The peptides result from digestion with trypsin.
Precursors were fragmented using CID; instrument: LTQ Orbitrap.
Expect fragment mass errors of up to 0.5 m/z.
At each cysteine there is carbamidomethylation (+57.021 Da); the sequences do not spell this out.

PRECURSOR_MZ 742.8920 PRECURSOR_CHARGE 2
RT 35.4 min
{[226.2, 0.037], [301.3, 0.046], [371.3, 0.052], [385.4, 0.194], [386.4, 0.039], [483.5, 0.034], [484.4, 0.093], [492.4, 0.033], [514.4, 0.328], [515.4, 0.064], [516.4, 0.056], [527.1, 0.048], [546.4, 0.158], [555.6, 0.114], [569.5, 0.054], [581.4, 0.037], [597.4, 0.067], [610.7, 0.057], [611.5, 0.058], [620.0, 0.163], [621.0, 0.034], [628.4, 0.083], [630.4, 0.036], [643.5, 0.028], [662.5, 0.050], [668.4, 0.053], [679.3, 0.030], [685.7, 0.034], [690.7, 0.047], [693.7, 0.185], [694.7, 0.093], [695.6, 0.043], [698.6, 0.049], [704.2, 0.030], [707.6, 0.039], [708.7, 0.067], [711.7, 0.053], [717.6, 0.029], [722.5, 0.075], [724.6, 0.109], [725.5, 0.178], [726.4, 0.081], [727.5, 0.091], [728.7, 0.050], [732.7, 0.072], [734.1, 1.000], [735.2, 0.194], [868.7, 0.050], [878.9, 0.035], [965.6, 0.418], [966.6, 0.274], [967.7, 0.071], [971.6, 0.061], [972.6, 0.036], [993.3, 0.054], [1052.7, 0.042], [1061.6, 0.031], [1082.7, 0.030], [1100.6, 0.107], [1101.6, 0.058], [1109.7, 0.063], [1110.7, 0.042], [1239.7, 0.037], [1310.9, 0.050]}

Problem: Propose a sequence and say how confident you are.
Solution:
  VFEGSPKPEEPLR (0.99)

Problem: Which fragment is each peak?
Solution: y3 at 385.4 | y3+i at 386.4 | y8(2+) at 483.5 | a5 at 492.4 | y4 at 514.4 | y4+i at 515.4 | y10-18(2+) at 546.4 | y10(2+) at 555.6 | y11(2+) at 620.0 | y5 at 643.5 | y12(2+) at 693.7 | y6-18 at 722.5 | b7-18 at 727.5 | prec-18(2+) at 734.1 | y7 at 868.7 | y8 at 965.6 | y8+i at 966.6 | b9 at 971.6 | b9+i at 972.6 | y9 at 1052.7 | b10-18 at 1082.7 | b10 at 1100.6 | b10+i at 1101.6 | y10 at 1109.7 | y10+i at 1110.7 | b12 at 1310.9